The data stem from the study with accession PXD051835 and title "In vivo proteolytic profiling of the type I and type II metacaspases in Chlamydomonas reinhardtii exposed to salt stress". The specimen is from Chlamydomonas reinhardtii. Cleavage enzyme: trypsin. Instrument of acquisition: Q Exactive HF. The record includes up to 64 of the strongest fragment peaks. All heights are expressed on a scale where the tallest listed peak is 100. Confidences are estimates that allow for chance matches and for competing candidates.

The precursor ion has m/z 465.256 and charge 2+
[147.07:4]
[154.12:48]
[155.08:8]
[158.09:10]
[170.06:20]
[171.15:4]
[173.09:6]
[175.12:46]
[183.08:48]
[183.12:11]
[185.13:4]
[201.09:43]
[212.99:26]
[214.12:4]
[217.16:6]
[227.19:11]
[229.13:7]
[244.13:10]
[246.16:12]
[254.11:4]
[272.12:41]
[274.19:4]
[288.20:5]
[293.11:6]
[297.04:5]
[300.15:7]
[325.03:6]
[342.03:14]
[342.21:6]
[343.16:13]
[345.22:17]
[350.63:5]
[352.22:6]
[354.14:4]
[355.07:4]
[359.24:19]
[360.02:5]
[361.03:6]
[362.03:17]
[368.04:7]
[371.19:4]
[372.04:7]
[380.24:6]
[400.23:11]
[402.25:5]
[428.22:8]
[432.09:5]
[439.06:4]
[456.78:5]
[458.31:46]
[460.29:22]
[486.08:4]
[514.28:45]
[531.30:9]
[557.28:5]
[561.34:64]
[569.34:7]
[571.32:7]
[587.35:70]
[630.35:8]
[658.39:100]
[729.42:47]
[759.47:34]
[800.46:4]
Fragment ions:
175.12  y1 +R
274.19  y2 +V
345.22  y3 +A
458.31  y4 +L
587.35  y5 +E
658.39  y6 +A
729.42  y7 +A
800.46  y8 +A
201.09  b2 +Q[Deamidated]A
272.12  b3 +A
343.16  b4 +A
158.09  y1-17
569.34  y5-18
183.08  b2-18
254.11  b3-18
173.09  a2
244.13  a3
185.13  int. LA
214.12  int. AAA
Putative peptide: Q[Deamidated]AAAELAVR
Match confidence: 90%
Runners-up: GVDAEVLAR [5%]
More than one peptide fits the precursor and some of the fragments.
Formula: C39H68N12O14
Theoretical neutral mass: 928.4978 Da
Bonds covered: 8 of 8
Species: Chlamydomonas reinhardtii
Order not fixed by the main ion series: none